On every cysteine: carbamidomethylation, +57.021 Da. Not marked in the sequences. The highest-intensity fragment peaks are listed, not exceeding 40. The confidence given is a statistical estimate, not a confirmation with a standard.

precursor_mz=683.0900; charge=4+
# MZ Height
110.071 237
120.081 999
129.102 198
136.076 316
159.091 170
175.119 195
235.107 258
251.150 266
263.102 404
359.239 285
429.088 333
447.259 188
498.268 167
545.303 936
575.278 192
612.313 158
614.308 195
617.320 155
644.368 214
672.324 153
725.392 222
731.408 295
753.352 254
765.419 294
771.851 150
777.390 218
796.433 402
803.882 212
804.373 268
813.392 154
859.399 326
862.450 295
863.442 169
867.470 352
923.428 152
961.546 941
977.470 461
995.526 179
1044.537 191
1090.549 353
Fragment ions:
175.119 → y(1)
359.239 → y(3)
545.303 → y(5)
644.368 → y(6)
731.408 → y(7)
862.450 → y(8)
977.470 → y(9)
1090.549 → y(10)
614.308 → y(11)++
753.352 → y(13)++
803.882 → y(14)++
263.102 → b(2)
612.313 → b(5)
725.392 → b(6)
796.433 → b(7)
867.470 → b(8)
995.526 → b(9)
498.268 → b(9)++
859.399 → y(15)-NH3++
923.428 → y(16)-NH3++
235.107 → a(2)
251.150 → IH internal
110.071 → imm(H)
120.081 → imm(F)
136.076 → imm(Y)
Ranked matches:
- FDVIHLAAQQTYN[Deamidated]HLDMSVGEALR [high]
Chemical formula: C120H185N33O38S; Share of listed intensity explained: 68%; Protein: 5'-AMP-activated protein kinase subunit gamma-3 (PRKAG3, Q9UGI9); Species: Homo sapiens

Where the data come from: Sample species: Homo sapiens. Enzyme: trypsin. The peptide ions were fragmented by HCD.